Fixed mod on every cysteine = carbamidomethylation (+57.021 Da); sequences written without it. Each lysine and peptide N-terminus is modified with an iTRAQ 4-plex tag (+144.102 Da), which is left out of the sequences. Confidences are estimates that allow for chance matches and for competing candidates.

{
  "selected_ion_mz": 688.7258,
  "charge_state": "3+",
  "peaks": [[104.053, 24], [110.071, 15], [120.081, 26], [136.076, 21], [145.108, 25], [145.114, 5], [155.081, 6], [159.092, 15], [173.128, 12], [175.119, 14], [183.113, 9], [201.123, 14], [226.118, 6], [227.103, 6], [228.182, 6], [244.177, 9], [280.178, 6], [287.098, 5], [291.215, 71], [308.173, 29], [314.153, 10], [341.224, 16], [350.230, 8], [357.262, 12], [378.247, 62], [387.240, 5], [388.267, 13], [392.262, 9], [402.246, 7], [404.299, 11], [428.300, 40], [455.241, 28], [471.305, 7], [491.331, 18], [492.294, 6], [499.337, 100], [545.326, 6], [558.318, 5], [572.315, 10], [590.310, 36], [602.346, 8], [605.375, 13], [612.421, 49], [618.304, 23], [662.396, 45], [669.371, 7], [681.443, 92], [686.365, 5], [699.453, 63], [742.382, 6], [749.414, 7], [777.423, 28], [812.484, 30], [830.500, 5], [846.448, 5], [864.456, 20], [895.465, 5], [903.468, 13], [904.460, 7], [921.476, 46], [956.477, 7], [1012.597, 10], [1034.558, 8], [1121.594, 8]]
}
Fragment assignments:
* 291.215 = y1 +K
* 378.247 = y2 +S
* 491.331 = y3 +L
* 605.375 = y4 +N
* 662.396 = y5 +G
* 777.423 = y6 +N[Deamidated]
* 864.456 = y7 +S
* 921.476 = y8 +G
* 1034.558 = y9 +L
* 1121.594 = y10 +S
* 244.177 = b1 +V
* 357.262 = b2 +I
* 428.300 = b3 +A
* 499.337 = b4 +A
* 612.421 = b5 +I
* 699.453 = b6 +S
* 830.500 = b7 +M
* 846.448 = y7-18
* 903.468 = y8-18
* 681.443 = b6-18
* 812.484 = b7-18
* 1012.597 = b9-18
* 173.128 = int. IS-28
* 183.113 = int. IS-18
* 201.123 = int. IS
* 287.098 = int. N[Deamidated]GN
* 104.053 = M immonium
* 145.108 = tag ion
Peptide call: VIAAISMLSLGSN[Deamidated]GNLSK [0.99]
Molecular formula: C84[13C]6H158N22[15N]2O28S; Share of listed intensity explained: 67%; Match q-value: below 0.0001; Organism: Mus musculus; Residues the ladder does not order: none

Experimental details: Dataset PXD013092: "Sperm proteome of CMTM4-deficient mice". The sample was sourced from Mus musculus. Recorded for this sample: material: sperm; itraq mix: Cmtm4 knockout and wild type. Digestion: trypsin. The mass spectrometer used for acquisition was Q Exactive.